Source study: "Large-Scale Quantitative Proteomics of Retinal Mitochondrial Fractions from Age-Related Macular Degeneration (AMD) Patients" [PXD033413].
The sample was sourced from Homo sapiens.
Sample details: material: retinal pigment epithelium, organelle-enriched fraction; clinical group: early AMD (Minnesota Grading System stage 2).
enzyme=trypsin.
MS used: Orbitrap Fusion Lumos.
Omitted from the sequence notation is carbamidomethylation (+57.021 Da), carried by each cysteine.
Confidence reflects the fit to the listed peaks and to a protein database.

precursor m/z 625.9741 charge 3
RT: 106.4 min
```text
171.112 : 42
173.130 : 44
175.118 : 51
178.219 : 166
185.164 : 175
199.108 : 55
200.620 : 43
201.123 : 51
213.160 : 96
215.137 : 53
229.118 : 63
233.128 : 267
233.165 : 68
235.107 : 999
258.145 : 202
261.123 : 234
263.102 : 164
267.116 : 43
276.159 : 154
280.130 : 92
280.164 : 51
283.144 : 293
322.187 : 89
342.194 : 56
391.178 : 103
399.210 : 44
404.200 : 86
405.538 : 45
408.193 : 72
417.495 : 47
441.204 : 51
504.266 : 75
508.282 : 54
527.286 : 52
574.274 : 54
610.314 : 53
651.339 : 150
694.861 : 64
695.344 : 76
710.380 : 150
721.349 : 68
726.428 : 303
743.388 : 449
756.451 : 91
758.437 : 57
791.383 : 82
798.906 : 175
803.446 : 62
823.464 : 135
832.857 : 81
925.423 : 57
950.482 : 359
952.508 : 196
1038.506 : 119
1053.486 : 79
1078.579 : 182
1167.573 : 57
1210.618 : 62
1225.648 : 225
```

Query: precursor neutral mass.
M = (m/z − 1.00728) × 3 = 1874.900 Da.

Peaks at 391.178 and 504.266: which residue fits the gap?
Observed 113.088, residue mass 113.084, matched to leucine or isoleucine (L/I).

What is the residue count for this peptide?
15 residues.

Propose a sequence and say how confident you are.
#1 DFQPYFKGEIFLDEK [firm]

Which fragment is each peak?
y2 = 276.159, y3 = 391.178, y4 = 504.266, y5 = 651.339, y8 = 950.482, y9 = 1078.579, y10 = 1225.648, y11++ = 694.861, b2 = 263.102, b12++ = 743.388, y2-H2O = 258.145, y13-NH3++ = 798.906, a2 = 235.107, internal-LD-CO = 201.123, internal-LD = 229.118, internal-PY-CO = 233.128, internal-PY = 261.123, internal-PYF = 408.193

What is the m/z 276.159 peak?
Peak at m/z 276.159, assigned y2: the last 2 residues (EK), charge 1+.

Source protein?
Peroxiredoxin-like 2A (PRXL2A, Q9BRX8), residues 123 to 137.

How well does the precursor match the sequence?
Error in ppm: -4.6 (calculated m/z 625.9770).

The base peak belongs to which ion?
The peak at m/z 235.107 comes from a2, that is, the first 2 residues (DF), charge 1+, minus CO.